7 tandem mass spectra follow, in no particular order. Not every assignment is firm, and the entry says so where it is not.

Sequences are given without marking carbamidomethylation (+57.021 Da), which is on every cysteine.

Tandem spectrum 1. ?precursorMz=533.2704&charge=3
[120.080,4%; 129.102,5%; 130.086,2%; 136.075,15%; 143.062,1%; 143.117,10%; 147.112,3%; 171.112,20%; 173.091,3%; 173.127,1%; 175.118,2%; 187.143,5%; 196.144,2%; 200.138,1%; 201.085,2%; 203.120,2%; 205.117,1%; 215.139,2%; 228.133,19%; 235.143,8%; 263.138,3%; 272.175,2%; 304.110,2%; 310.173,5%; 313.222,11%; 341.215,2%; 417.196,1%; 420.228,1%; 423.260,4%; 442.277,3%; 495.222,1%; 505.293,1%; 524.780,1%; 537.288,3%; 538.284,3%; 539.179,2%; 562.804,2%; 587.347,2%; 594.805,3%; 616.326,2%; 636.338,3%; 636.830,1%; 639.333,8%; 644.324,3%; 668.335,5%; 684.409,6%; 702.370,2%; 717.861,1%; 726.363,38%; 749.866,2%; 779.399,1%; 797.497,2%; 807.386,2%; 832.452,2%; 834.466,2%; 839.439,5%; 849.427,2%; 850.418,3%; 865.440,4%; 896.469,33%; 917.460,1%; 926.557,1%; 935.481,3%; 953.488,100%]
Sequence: VYFDM[+15.9949]EIGGKPIGR
ID confidence: good
Lower-ranked matches: -
Fragment assignments:
[120.080,4% [F immonium]; 129.102,5% [unassigned]; 130.086,2% [unassigned]; 136.075,15% [Y immonium]; 143.062,1% [unassigned]; 143.117,10% [unassigned]; 147.112,3% [unassigned]; 171.112,20% [unassigned]; 173.091,3% [unassigned]; 173.127,1% [unassigned]; 175.118,2% [y1]; 187.143,5% [unassigned]; 196.144,2% [unassigned]; 200.138,1% [unassigned]; 201.085,2% [unassigned]; 203.120,2% [unassigned]; 205.117,1% [unassigned]; 215.139,2% [unassigned]; 228.133,19% [unassigned]; 235.143,8% [a2]; 263.138,3% [b2]; 272.175,2% [unassigned]; 304.110,2% [unassigned]; 310.173,5% [unassigned]; 313.222,11% [unassigned]; 341.215,2% [unassigned]; 417.196,1% [unassigned]; 420.228,1% [unassigned]; 423.260,4% [unassigned]; 442.277,3% [y4]; 495.222,1% [unassigned]; 505.293,1% [y10-CH4SO++]; 524.780,1% [unassigned]; 537.288,3% [y10++]; 538.284,3% [unassigned]; 539.179,2% [unassigned]; 562.804,2% [y11-CH4SO++]; 587.347,2% [unassigned]; 594.805,3% [y11++]; 616.326,2% [unassigned]; 636.338,3% [y12-CH4SO++]; 636.830,1% [unassigned]; 639.333,8% [unassigned]; 644.324,3% [unassigned]; 668.335,5% [y12++]; 684.409,6% [y7]; 702.370,2% [unassigned]; 717.861,1% [unassigned]; 726.363,38% [unassigned]; 749.866,2% [y13++]; 779.399,1% [unassigned]; 797.497,2% [y8]; 807.386,2% [unassigned]; 832.452,2% [unassigned]; 834.466,2% [unassigned]; 839.439,5% [unassigned]; 849.427,2% [unassigned]; 850.418,3% [unassigned]; 865.440,4% [unassigned]; 896.469,33% [unassigned]; 917.460,1% [unassigned]; 926.557,1% [unassigned]; 935.481,3% [unassigned]; 953.488,100% [unassigned]]

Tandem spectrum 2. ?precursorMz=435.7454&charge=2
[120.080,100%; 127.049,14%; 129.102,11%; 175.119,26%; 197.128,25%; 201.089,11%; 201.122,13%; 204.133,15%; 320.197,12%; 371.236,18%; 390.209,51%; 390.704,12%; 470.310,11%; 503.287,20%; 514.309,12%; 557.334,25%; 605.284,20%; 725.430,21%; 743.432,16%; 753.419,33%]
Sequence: unassigned

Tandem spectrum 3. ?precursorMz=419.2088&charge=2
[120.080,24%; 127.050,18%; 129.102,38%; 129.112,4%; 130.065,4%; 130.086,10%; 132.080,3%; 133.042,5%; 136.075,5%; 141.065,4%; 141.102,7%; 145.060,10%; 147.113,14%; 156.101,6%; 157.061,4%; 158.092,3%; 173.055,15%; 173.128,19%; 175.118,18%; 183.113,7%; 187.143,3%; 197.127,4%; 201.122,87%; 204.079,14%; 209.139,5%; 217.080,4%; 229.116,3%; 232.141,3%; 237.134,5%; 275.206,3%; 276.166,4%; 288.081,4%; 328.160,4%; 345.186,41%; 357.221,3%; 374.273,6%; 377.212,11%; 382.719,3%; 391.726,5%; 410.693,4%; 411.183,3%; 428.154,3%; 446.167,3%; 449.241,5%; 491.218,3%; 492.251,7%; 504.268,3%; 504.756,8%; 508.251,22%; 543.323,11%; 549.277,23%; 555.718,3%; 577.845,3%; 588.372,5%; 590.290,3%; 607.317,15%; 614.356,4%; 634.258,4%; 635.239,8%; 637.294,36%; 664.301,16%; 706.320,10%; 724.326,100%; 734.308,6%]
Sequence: ISEMTTR
ID confidence: firm
Lower-ranked matches: -
Fragment assignments:
[120.080,24% [unassigned]; 127.050,18% [unassigned]; 129.102,38% [unassigned]; 129.112,4% [R immonium]; 130.065,4% [unassigned]; 130.086,10% [unassigned]; 132.080,3% [unassigned]; 133.042,5% [unassigned]; 136.075,5% [unassigned]; 141.065,4% [unassigned]; 141.102,7% [unassigned]; 145.060,10% [unassigned]; 147.113,14% [unassigned]; 156.101,6% [unassigned]; 157.061,4% [unassigned]; 158.092,3% [y1-NH3]; 173.055,15% [unassigned]; 173.128,19% [a2]; 175.118,18% [y1]; 183.113,7% [b2-H2O]; 187.143,3% [unassigned]; 197.127,4% [unassigned]; 201.122,87% [b2]; 204.079,14% [unassigned]; 209.139,5% [unassigned]; 217.080,4% [internal-SE]; 229.116,3% [unassigned]; 232.141,3% [unassigned]; 237.134,5% [unassigned]; 275.206,3% [unassigned]; 276.166,4% [y2]; 288.081,4% [unassigned]; 328.160,4% [unassigned]; 345.186,41% [unassigned]; 357.221,3% [unassigned]; 374.273,6% [unassigned]; 377.212,11% [y3]; 382.719,3% [unassigned]; 391.726,5% [unassigned]; 410.693,4% [p-NH3++]; 411.183,3% [unassigned]; 428.154,3% [unassigned]; 446.167,3% [unassigned]; 449.241,5% [unassigned]; 491.218,3% [unassigned]; 492.251,7% [unassigned]; 504.268,3% [unassigned]; 504.756,8% [unassigned]; 508.251,22% [y4]; 543.323,11% [unassigned]; 549.277,23% [unassigned]; 555.718,3% [unassigned]; 577.845,3% [unassigned]; 588.372,5% [unassigned]; 590.290,3% [unassigned]; 607.317,15% [unassigned]; 614.356,4% [unassigned]; 634.258,4% [unassigned]; 635.239,8% [unassigned]; 637.294,36% [y5]; 664.301,16% [unassigned]; 706.320,10% [y6-H2O]; 724.326,100% [y6]; 734.308,6% [unassigned]]

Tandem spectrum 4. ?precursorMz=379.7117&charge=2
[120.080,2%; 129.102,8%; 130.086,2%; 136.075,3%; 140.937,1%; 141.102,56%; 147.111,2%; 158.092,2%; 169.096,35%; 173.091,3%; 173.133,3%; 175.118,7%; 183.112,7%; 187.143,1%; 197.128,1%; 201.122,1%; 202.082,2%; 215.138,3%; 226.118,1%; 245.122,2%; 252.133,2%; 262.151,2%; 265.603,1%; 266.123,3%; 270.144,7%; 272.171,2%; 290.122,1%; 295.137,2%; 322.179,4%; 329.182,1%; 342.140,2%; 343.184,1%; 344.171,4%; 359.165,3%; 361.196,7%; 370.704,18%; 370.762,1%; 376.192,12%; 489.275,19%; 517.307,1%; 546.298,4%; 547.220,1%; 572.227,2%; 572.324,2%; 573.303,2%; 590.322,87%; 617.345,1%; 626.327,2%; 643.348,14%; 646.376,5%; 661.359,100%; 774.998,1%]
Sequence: none found

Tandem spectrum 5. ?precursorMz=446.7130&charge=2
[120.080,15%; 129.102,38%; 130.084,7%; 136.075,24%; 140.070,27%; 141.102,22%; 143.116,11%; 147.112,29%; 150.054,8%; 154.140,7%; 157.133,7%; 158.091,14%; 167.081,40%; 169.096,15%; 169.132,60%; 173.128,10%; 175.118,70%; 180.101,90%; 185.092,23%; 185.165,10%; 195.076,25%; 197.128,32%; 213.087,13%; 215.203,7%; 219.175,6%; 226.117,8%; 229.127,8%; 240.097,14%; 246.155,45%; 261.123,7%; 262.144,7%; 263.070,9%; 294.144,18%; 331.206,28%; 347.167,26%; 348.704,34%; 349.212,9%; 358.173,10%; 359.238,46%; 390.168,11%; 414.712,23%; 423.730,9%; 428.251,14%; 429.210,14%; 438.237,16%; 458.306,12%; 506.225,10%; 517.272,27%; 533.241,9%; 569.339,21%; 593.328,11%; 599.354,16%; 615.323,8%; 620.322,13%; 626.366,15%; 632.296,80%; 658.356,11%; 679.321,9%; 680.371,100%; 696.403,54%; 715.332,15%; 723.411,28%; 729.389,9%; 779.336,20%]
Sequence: LM[+15.9949]DGIGDR
ID confidence: fair
Lower-ranked matches: -
Fragment assignments:
[120.080,15% [unassigned]; 129.102,38% [unassigned]; 130.084,7% [unassigned]; 136.075,24% [unassigned]; 140.070,27% [unassigned]; 141.102,22% [unassigned]; 143.116,11% [unassigned]; 147.112,29% [unassigned]; 150.054,8% [unassigned]; 154.140,7% [unassigned]; 157.133,7% [unassigned]; 158.091,14% [y1-NH3]; 167.081,40% [unassigned]; 169.096,15% [unassigned]; 169.132,60% [unassigned]; 173.128,10% [unassigned]; 175.118,70% [y1]; 180.101,90% [unassigned]; 185.092,23% [unassigned]; 185.165,10% [unassigned]; 195.076,25% [unassigned]; 197.128,32% [b2-CH4SO]; 213.087,13% [unassigned]; 215.203,7% [unassigned]; 219.175,6% [unassigned]; 226.117,8% [unassigned]; 229.127,8% [unassigned]; 240.097,14% [unassigned]; 246.155,45% [unassigned]; 261.123,7% [b2]; 262.144,7% [unassigned]; 263.070,9% [unassigned]; 294.144,18% [unassigned]; 331.206,28% [unassigned]; 347.167,26% [y3]; 348.704,34% [unassigned]; 349.212,9% [unassigned]; 358.173,10% [y7-CH4SO++]; 359.238,46% [unassigned]; 390.168,11% [y7++]; 414.712,23% [p-CH4SO++]; 423.730,9% [unassigned]; 428.251,14% [unassigned]; 429.210,14% [unassigned]; 438.237,16% [unassigned]; 458.306,12% [unassigned]; 506.225,10% [unassigned]; 517.272,27% [y5]; 533.241,9% [unassigned]; 569.339,21% [unassigned]; 593.328,11% [unassigned]; 599.354,16% [unassigned]; 615.323,8% [unassigned]; 620.322,13% [unassigned]; 626.366,15% [unassigned]; 632.296,80% [y6]; 658.356,11% [unassigned]; 679.321,9% [unassigned]; 680.371,100% [unassigned]; 696.403,54% [unassigned]; 715.332,15% [y7-CH4SO]; 723.411,28% [unassigned]; 729.389,9% [unassigned]; 779.336,20% [y7]]

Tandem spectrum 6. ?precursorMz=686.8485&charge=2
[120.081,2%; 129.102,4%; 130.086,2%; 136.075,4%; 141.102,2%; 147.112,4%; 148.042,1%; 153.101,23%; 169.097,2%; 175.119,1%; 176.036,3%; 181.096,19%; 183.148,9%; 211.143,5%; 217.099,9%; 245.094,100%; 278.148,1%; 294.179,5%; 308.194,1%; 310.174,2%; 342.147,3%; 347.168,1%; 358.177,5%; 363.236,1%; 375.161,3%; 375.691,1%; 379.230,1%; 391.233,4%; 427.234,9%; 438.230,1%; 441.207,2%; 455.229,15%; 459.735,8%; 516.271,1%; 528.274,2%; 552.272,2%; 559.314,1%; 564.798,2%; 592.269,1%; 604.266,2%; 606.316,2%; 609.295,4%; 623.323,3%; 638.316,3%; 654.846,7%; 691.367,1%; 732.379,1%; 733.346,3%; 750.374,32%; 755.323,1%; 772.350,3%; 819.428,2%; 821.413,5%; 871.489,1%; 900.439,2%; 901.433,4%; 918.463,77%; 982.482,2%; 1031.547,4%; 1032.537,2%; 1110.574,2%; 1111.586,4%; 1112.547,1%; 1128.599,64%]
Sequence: none found

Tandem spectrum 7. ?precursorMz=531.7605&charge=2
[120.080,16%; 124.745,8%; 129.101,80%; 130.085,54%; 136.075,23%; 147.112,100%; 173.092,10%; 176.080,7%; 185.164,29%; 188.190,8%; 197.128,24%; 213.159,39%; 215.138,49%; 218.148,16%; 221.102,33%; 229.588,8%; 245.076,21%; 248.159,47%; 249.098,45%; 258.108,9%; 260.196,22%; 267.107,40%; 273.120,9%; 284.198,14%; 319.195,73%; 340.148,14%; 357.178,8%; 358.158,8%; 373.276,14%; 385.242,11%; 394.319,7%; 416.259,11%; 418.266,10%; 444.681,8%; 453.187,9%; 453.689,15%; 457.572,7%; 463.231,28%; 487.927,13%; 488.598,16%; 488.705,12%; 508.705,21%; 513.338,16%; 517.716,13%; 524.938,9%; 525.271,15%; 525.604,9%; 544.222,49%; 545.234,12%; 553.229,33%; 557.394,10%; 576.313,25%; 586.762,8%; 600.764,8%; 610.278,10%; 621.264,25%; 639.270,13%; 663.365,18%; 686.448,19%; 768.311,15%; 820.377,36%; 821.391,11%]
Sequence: EIDELGGMAK
ID confidence: good
Lower-ranked matches: -
Fragment assignments:
[120.080,16% [unassigned]; 124.745,8% [unassigned]; 129.101,80% [y1-H2O]; 130.085,54% [y1-NH3]; 136.075,23% [unassigned]; 147.112,100% [y1]; 173.092,10% [unassigned]; 176.080,7% [unassigned]; 185.164,29% [unassigned]; 188.190,8% [unassigned]; 197.128,24% [unassigned]; 213.159,39% [unassigned]; 215.138,49% [a2]; 218.148,16% [y2]; 221.102,33% [unassigned]; 229.588,8% [unassigned]; 245.076,21% [unassigned]; 248.159,47% [unassigned]; 249.098,45% [unassigned]; 258.108,9% [unassigned]; 260.196,22% [unassigned]; 267.107,40% [unassigned]; 273.120,9% [unassigned]; 284.198,14% [unassigned]; 319.195,73% [unassigned]; 340.148,14% [b3-H2O]; 357.178,8% [unassigned]; 358.158,8% [b3]; 373.276,14% [unassigned]; 385.242,11% [unassigned]; 394.319,7% [unassigned]; 416.259,11% [unassigned]; 418.266,10% [unassigned]; 444.681,8% [unassigned]; 453.187,9% [unassigned]; 453.689,15% [unassigned]; 457.572,7% [unassigned]; 463.231,28% [y5]; 487.927,13% [unassigned]; 488.598,16% [unassigned]; 488.705,12% [unassigned]; 508.705,21% [unassigned]; 513.338,16% [unassigned]; 517.716,13% [unassigned]; 524.938,9% [unassigned]; 525.271,15% [unassigned]; 525.604,9% [unassigned]; 544.222,49% [unassigned]; 545.234,12% [unassigned]; 553.229,33% [unassigned]; 557.394,10% [unassigned]; 576.313,25% [y6]; 586.762,8% [unassigned]; 600.764,8% [unassigned]; 610.278,10% [unassigned]; 621.264,25% [unassigned]; 639.270,13% [unassigned]; 663.365,18% [unassigned]; 686.448,19% [unassigned]; 768.311,15% [unassigned]; 820.377,36% [y8]; 821.391,11% [unassigned]]

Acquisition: The sample under study is from Caenorhabditis elegans. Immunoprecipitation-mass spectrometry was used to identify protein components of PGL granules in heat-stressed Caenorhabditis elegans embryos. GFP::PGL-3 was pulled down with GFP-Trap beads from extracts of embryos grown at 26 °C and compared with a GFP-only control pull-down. The proteins underwent trypsin digestion. Instrument: Orbitrap Exploris 480 (fragmentation by HCD).